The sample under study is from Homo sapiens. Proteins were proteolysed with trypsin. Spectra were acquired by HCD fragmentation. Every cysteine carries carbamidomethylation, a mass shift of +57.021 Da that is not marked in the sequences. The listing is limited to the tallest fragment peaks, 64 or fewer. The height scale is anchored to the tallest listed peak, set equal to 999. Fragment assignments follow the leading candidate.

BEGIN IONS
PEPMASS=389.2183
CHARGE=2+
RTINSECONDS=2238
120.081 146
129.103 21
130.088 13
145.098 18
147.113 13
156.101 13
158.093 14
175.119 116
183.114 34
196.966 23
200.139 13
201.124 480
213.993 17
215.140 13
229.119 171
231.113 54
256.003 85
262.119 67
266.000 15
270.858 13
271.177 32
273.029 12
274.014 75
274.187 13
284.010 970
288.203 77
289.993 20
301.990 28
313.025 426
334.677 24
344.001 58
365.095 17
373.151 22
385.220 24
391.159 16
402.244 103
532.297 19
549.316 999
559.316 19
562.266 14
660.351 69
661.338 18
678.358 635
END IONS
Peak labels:
175.119,y_1 +R
288.203,y_2 +I
402.244,y_3 +N
549.316,y_4 +F
678.358,y_5 +E
229.119,b_2 +VE
158.093,y_1-17
271.177,y_2-17
385.220,y_3-17
660.351,y_5-18
201.124,a_2
262.119,internal-FN
373.151,internal-EFN-18
391.159,internal-EFN
120.081,immonium F
Peptide: VEFNIR
Estimated confidence: 0.99
Lower-ranked matches: n/a
Molecular formula: C35H56N10O10
Calculated monoisotopic mass: 776.4181 Da
Source protein: SERPINE1 mRNA-binding protein 1 (SERBP1, Q8NC51)
Position in protein: 304-309
Organism: Homo sapiens
Precursor neutral mass: 776.422 Da